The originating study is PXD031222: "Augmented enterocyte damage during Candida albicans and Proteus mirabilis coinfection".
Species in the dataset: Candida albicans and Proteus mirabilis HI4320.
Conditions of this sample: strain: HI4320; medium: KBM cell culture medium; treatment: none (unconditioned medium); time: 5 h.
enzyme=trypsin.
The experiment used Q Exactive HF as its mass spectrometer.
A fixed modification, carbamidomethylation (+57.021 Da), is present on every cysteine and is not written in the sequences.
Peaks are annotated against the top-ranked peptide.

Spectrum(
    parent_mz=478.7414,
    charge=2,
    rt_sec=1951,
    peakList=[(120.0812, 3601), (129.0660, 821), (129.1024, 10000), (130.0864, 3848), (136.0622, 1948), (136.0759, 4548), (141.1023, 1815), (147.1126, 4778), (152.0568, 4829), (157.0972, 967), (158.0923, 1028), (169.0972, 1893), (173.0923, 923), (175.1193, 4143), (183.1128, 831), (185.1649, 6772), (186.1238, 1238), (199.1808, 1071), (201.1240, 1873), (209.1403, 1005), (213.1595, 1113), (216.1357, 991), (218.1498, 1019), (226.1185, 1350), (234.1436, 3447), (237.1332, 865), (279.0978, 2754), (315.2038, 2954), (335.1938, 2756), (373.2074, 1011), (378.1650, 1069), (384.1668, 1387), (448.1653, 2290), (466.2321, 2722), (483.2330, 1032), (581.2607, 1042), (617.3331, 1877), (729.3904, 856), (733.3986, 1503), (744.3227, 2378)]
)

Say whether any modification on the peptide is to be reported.
The answer is no.

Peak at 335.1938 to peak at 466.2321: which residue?
The gap amounts to 131.0383; the matching residue is methionine (M) at residue mass 131.0405.

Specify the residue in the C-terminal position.
Lysine (K).

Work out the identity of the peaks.
147.1126 [y1 +K], 234.1436 [y2 +S], 335.1938 [y3 +T], 466.2321 [y4 +M], 581.2607 [y5 +D], 744.3227 [y6 +Y], 213.1595 [b2 +IV], 129.1024 [y1-H2O], 130.0864 [y1-NH3], 216.1357 [y2-H2O], 185.1649 [a2], 378.1650 [int. VYD], 136.0759 [imm Y]

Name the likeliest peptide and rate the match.
IVYDMTSK, confident